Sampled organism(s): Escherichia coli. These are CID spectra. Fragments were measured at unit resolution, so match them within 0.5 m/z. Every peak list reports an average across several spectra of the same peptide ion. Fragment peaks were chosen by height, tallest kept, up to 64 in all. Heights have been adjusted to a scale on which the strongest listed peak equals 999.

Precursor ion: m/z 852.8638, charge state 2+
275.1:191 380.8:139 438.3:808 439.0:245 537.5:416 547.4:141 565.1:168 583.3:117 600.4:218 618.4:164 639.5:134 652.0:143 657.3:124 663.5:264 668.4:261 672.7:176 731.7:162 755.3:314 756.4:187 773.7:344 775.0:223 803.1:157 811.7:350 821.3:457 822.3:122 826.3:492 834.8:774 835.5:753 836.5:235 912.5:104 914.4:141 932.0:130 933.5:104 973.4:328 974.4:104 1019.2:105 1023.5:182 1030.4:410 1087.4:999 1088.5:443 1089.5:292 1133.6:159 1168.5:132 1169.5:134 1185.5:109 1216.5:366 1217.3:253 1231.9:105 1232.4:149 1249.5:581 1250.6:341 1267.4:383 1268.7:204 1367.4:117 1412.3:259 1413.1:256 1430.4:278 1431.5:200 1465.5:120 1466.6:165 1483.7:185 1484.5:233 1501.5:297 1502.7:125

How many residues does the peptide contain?
17 amino acid residues.

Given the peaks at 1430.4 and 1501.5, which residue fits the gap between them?
Difference 71.1, in line with alanine (A) (residue mass 71.0).

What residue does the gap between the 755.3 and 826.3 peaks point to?
The residue mass of alanine (A) is 71.0, which matches the gap of 71.0.

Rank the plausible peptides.
GTSDQEGGM(+15.99)ASMVYAGK
Match confidence: confident

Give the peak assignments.
275.1 -> y3; 438.3 -> y4; 657.3 -> b7-H2O; 668.4 -> y6; 672.7 -> y13(2+); 755.3 -> y7; 756.4 -> y7 13C; 773.7 -> y15(2+); 826.3 -> y8; 973.4 -> y9; 974.4 -> y9 13C; 1030.4 -> y10; 1087.4 -> y11; 1088.5 -> y11 13C; 1168.5 -> b12; 1216.5 -> y12; 1217.3 -> y12 13C; 1249.5 -> b13-H2O; 1250.6 -> b13-H2O 13C; 1267.4 -> b13; 1430.4 -> b14; 1431.5 -> b14 13C; 1484.5 -> b15-NH3; 1501.5 -> b15; 1502.7 -> b15 13C

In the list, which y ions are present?
y3, y4, y6, y7, y8, y9, y10, y11, y12, y13 and y15.

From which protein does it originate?
Uncharacterized protein YgeY (ygeY, P65807), residues 111 to 127.

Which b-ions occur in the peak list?
b12, b13, b14 and b15.

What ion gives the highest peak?
The identity of the m/z 1087.4 peak is y11: the last 11 residues (GGMASMVYAGK), charge 1+.